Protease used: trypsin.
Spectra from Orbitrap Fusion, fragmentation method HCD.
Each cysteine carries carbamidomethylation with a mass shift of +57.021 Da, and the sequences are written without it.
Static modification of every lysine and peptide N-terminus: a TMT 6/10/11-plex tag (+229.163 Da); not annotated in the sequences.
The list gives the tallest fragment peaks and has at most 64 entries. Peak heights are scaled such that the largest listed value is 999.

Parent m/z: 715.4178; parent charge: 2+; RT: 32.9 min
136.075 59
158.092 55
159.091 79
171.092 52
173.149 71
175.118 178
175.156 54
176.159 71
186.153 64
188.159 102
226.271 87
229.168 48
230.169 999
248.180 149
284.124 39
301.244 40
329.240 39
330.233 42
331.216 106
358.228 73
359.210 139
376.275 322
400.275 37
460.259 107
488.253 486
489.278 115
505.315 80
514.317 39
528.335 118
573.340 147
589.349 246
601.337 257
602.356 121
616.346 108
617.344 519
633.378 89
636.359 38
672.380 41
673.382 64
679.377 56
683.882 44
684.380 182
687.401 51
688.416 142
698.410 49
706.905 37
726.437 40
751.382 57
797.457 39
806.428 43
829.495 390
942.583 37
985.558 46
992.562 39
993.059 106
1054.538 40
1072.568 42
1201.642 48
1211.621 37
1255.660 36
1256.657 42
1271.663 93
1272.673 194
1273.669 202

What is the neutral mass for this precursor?
The m/z less the proton mass (1.00728), all multiplied by 2, is 1428.821 Da.

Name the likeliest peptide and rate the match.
{"EEIPVQEK": "almost certain"}

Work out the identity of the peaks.
y1 = 376.275; y2 = 505.315; y3 = 633.378; y5 = 829.495; y6 = 942.583; b1 = 359.210; b2 = 488.253; b3 = 601.337; b5 = 797.457; y3-NH3 = 616.346; a1 = 331.216; a2 = 460.259; a3 = 573.340; precursor-NH3++ = 706.905; whole tag = 230.169

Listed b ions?
b1, b2, b3 and b5.

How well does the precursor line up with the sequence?
From the calculated m/z, 715.4188, an error of -1.4 ppm follows.